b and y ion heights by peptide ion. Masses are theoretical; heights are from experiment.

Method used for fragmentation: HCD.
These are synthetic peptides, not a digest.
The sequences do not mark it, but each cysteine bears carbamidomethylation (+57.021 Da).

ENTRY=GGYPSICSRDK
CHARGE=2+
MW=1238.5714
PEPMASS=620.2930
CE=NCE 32
       mz  I(rel) % annotation
  115.050         1        b2
  147.113         6        y1
  262.140         1        y2
  278.114         5        b3
  375.166         1        b4
  389.697         3      y6^2
  418.241         1        y3
  433.213         5      y7^2
  462.198         1        b5
  481.740       100      y8^2
  505.273         5        y4
  563.271         8      y9^2
  575.282         1        b6
  591.782         1     y10^2
  665.304        18        y5
  778.388        12        y6
  865.420        24        y7
  962.472        46        y8
  978.446         1        b9
 1093.473         1       b10
$$$$

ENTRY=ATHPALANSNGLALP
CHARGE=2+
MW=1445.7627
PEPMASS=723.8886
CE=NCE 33
       mz  I(rel) % annotation
  116.071        99        y1
  173.092         8        b2
  229.155        47        y2
  310.151        17        b3
  407.204         9        b4
  478.241        14        b5
  517.754       100     b11^2
  574.296        36     b12^2
  591.325        13        b6
  609.815        16     b13^2
  662.362        28        b7
  776.405        21        b8
 1034.501       100       b11
 1147.585        38       b12
 1218.623        89       b13
$$$$

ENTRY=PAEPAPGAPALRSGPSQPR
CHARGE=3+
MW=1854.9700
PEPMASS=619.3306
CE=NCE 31
       mz  I(rel) % annotation
  169.097        32        b2
  175.119         5        y1
  272.172         1        y2
  298.140        28        b3
  395.193         2        b4
  466.230         3        b5
  583.325        11     y11^2
  584.315         2        y5
  620.304         1        b7
  641.337         1        y6
  647.355         8     y13^2
  691.341         1        b8
  695.881        47     y14^2
  728.369         2        y7
  731.400        13     y15^2
  779.926       100     y16^2
  844.447        13     y17^2
  879.966        13     y18^2
$$$$

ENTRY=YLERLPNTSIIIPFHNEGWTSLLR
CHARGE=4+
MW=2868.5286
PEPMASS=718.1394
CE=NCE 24
       mz  I(rel) % annotation
  175.119         4        y1
  277.155        13        b2
  486.249         3     y12^3
  488.319         3        y4
  494.267         7      b8^2
  537.783        12      b9^2
  538.280         8      y9^2
  589.367         4        y5
  594.325         8     b10^2
  606.810         7     y10^2
  650.867         8     b11^2
  675.382        12        b5
  700.041        10     y18^3
  728.870       100     y12^2
  785.412        40     y13^2
  841.954        60     y14^2
  865.134        27     y22^3
  886.478         5        b7
  898.496        22     y15^2
  902.829         4     y23^3
  942.012        11     y16^2
  992.536         6     y17^2
 1074.558        10        b9
 1075.553         8        y9
 1187.642         8       b10
 1456.733         4       y12
$$$$

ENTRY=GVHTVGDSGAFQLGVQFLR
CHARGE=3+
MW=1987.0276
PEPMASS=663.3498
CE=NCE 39
       mz  I(rel) % annotation
  157.097        14        b2
  175.119        78        y1
  288.203         9        y2
  294.156        18        b3
  395.204        20        b4
  405.691         4      b9^2
  435.271        12        y3
  494.272         7        b5
  551.294         8        b6
  563.330        34        y4
  635.315         6     b13^2
  662.398        10        y5
  666.321         7        b7
  719.420       100        y6
  810.374        18        b9
  832.504        43        y7
  881.411        28       b10
  916.476        10     y17^2
  960.562        12        y8
 1028.480         5       b11
$$$$

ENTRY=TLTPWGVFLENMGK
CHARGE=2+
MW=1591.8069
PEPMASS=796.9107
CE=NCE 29
       mz  I(rel) % annotation
  147.113         8        y1
  204.134        11        y2
  215.139        74        b2
  316.187        26        b3
  335.175         3        y3
  449.218        17        y4
  578.260        13        y5
  590.795         7     y10^2
  639.321       100     y11^2
  689.845        38     y12^2
  691.344        14        y6
  838.413        45        y7
  937.481        14        y8
  994.503        64        y9
 1180.582        23       y10
 1277.635        66       y11
 1378.682        10       y12
$$$$

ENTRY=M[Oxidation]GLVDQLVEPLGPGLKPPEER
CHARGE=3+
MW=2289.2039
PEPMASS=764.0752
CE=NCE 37
       mz  I(rel) % annotation
  175.119        12        y1
  205.064        52        b2
  304.162        24        y2
  314.158         2      y5^2
  318.148        85        b3
  378.206         1      y6^2
  417.217         5        b4
  433.204         1        y3
  511.785        11      y9^2
  530.257         9        y4
  532.244         4        b5
  540.296        22     y10^2
  596.838         5     y11^2
  627.310       100        y5
  645.364        43     y12^2
  660.302         2        b6
  709.886         7     y13^2
  755.405        19        y6
  759.420         6     y14^2
  773.386         3        b7
  815.962         4     y15^2
  868.489         5        y7
  872.455         2        b8
  879.991         1     y16^2
  880.984         1     b17^2
  925.510         5        y8
  937.505         4     y17^2
  987.039         1     y18^2
 1001.497         1        b9
 1022.563        25        y9
 1079.584        27       y10
 1192.668         7       y11
 1289.721        41       y12
 1418.764        11       y13
 1517.832         5       y14
 1630.916         1       y15
$$$$

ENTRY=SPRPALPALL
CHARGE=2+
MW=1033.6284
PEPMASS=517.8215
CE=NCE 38
       mz  I(rel) % annotation
  132.102        31        y1
  245.186        23        y2
  311.687         3      b6^2
  341.193         4        b3
  360.214        16      b7^2
  395.732         3      b8^2
  413.276         4        y4
  509.283         9        b5
  622.367        88        b6
  719.420         6        b7
  790.457       100        b8
  903.541        11        b9
$$$$

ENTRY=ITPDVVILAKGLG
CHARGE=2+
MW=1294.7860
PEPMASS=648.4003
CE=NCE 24
       mz  I(rel) % annotation
  189.123         1        y2
  215.139        14        b2
  246.145         1        y3
  374.240         3        y4
  427.219         1        b4
  435.295         1      y9^2
  445.277         5        y5
  525.832         1     b10^2
  526.287         3        b5
  541.334       100     y11^2
  554.342         1     b11^2
  558.361         7        y6
  591.858         5     y12^2
  610.884         2     b12^2
  625.356         3        b6
  671.445         8        y7
  738.440         1        b7
  770.513         6        y8
  851.524         1        b8
  869.582         2        y9
  922.561         1        b9
  984.609         1       y10
 1050.656         1       b10
 1081.662        12       y11
 1107.677         1       b11
 1182.709         1       y12
$$$$

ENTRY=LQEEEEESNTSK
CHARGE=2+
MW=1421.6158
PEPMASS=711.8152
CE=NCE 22
       mz  I(rel) % annotation
  147.113         2        y1
  234.145         6        y2
  242.150        80        b2
  335.193         5        y3
  371.193        19        b3
  449.235         6        y4
  500.235        11        b4
  536.267        14        y5
  591.244         4     y10^2
  629.278         8        b5
  655.273        22     y11^2
  665.310        12        y6
  758.320         6        b6
  794.353        17        y7
  887.363         6        b7
  923.395        20        y8
  974.395         2        b8
 1052.438        27        y9
 1088.438         2        b9
 1181.480       100       y10
 1189.485         3       b10
 1276.518         1       b11
 1309.539         1       y11
$$$$

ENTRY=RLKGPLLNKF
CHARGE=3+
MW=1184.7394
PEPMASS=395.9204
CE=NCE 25
       mz  I(rel) % annotation
  166.086        83        y1
  199.647         2      b3^2
  228.158         9      b4^2
  261.158         4      y4^2
  270.192        15        b2
  276.684        26      b5^2
  294.181        16        y2
  333.227        42      b6^2
  366.226        33      y6^2
  389.769        21      b7^2
  394.737        12      y7^2
  398.287        66        b3
  408.224        27        y3
  446.790        16      b8^2
  455.309        44        b4
  458.784         1      y8^2
  510.837       100      b9^2
  515.326         1      y9^2
  521.308        52        y4
  634.392        30        y5
  665.446        10        b6
  731.445         5        y6
  778.530        21        b7
  788.466         6        y7
  892.573        17        b8
  916.561         1        y8
$$$$